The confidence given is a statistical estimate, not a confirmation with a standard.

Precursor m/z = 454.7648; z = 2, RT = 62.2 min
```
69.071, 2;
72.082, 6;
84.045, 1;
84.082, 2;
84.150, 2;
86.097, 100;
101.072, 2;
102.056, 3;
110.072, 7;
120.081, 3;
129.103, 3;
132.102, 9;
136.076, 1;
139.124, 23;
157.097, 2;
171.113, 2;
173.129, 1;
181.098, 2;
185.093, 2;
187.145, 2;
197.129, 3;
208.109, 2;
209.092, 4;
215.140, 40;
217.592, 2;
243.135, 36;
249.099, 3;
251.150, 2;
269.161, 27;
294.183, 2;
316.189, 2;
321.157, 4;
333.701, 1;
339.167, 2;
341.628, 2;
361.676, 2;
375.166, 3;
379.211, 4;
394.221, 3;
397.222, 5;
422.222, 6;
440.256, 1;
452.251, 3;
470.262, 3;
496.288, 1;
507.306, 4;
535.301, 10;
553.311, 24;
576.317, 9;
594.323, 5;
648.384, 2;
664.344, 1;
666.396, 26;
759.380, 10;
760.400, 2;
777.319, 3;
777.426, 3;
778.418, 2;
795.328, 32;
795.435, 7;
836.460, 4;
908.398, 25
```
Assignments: 72.082 (immonium V); 84.045 (immonium E-H2O); 86.097 (immonium L/I); 101.072 (immonium Q); 102.056 (immonium E); 110.072 (immonium H); 129.103 (GV-CO internal); 132.102 (y1+); 157.097 (GV internal); 171.113 (IG internal); 215.140 (a2+); 243.135 (b2+); 251.150 (y2-H2O+); 269.161 (y2+); 333.701 (y6++); 379.211 (y3-H2O+); 397.222 (y3+); 496.288 (y4+); 553.311 (y5+); 666.396 (y6+); 760.400 (b7-NH3+); 777.426 (b7+); 778.418 (y7-NH3+); 795.435 (y7+)
ID: IEIGVQHI [0.99]
PTMs: none
Chemical formula: C41H69N11O12
Backbone bonds with an ion: 7 of 7
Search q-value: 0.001
Source protein: S1 RNA-binding domain-containing protein 1 (SRBD1, Q8N5C6)
Location: 365-372
Species: Homo sapiens
Observed mass: 907.515 Da
Stretches of unproven order: none

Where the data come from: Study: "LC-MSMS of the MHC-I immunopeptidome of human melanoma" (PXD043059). The sample was taken from Homo sapiens. Conditions of this sample: extract: MHC class I immunoprecipitated peptides. A protease was not used on the sample before the peptides were measured. Instrument of acquisition: orbitrap.